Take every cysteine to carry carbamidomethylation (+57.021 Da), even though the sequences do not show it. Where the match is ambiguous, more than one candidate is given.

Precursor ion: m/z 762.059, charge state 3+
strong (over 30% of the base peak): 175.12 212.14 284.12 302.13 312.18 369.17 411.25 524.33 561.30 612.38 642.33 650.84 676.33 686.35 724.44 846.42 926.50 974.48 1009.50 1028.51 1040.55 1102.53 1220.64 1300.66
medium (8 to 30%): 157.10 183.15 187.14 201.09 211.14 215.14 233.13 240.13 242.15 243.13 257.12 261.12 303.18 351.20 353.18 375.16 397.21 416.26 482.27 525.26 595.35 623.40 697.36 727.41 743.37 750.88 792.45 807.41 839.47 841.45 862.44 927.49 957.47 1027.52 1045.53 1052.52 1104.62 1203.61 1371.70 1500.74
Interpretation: EATLQQLEAPYNSDTVLVHR
Certainty: 99%
Mods: none | Share of listed intensity explained: 52% | Backbone bonds with an ion: 16 of 19 | Organism: Homo sapiens | Observed mass: 2283.155 Da
Ions assigned:
| m/z | ion |
|---|---|
| 175.12 | y1 |
| 187.14 | TL-CO internal |
| 201.09 | b2 |
| 215.14 | TL internal |
| 233.13 | PY-CO internal |
| 242.15 | LQ internal |
| 243.13 | LE internal |
| 257.12 | QQ internal |
| 261.12 | PY internal |
| 284.12 | b3-H2O |
| 302.13 | b3 |
| 312.18 | y2 |
| 375.16 | PYN internal |
| 397.21 | b4-H2O |
| 411.25 | y3 |
| 524.33 | y4 |
| 525.26 | b5-H2O |
| 623.40 | y5 |
| 642.33 | y11-NH3++ |
| 650.84 | y11++ |
| 686.35 | y12++ |
| 724.44 | y6 |
| 750.88 | y13++ |
| 807.41 | y14++ |
| 839.47 | y7 |
| 862.44 | y15-H2O++ |
| 926.50 | y8 |
| 1040.55 | y9 |
| 1203.61 | y10 |
| 1300.66 | y11 |
| 1371.70 | y12 |
| 1500.74 | y13 |

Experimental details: In terms of species, the sample is from Homo sapiens. Sample details: strain: K562; treatment: none (nuclear proteome); extract: nuclear extract, FASP digest; method: label-free, SAX fractionation; fraction: SAX pH 8. The experiment used HCD for fragmentation.